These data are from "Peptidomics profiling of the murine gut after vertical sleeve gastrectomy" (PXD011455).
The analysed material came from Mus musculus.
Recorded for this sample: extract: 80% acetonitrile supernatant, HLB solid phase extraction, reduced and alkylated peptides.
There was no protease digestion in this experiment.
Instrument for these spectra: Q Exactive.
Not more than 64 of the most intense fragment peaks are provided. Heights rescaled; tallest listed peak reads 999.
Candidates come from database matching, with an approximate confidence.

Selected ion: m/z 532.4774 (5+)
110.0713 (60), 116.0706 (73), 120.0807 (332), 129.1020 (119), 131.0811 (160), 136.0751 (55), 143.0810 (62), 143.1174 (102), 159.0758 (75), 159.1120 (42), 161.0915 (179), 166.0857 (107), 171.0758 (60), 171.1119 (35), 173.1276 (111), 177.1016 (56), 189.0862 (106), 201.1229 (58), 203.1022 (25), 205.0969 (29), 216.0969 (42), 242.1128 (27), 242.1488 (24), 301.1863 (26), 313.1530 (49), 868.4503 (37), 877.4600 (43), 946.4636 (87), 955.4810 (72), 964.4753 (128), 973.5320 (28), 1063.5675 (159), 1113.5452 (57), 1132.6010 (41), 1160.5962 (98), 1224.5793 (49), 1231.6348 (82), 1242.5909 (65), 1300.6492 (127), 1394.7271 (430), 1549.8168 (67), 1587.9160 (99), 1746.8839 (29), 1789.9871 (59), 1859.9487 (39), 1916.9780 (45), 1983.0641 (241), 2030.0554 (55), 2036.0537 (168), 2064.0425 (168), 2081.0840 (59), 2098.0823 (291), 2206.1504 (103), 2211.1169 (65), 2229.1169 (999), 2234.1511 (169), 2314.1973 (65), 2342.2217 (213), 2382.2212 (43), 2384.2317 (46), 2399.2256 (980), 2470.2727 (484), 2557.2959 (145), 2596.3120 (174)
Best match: TSAGIMDHEEARRKHTGGKILGFF (90%)
Molecular formula: C116H184N36O34S
Mass error: +0.4 ppm
Share of listed intensity explained: 60%
Bond coverage: 10 of 23
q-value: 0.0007
Protein match: Small ribosomal subunit protein uS8 (Rps15a, P62245)
Residues: 106-129
Neutral mass: 2657.351 Da
Order not shown by the fragments: H8-E10, A11-G22
Interpreted peaks:
Imm-H: 110.0713
Imm-F: 120.0807
int(SA-CO): 131.0811
int(GI-CO): 143.1174
int(SA): 159.0758
a(2): 161.0915
y(1): 166.0857
b(2)-H2O: 171.0758
int(GI): 171.1119
int(GF-CO): 177.1016
b(2): 189.0862
int(GF): 205.0969
int(SAG): 216.0969
b(3)-H2O: 242.1128
int(AGI): 242.1488
y(2): 313.1530
y(14): 1587.9160
y(17): 1983.0641
y(18): 2098.0823
y(19)-H2O: 2211.1169
y(19): 2229.1169
y(20): 2342.2217
y(21)-NH3: 2382.2212
y(21): 2399.2256
y(22): 2470.2727
y(23): 2557.2959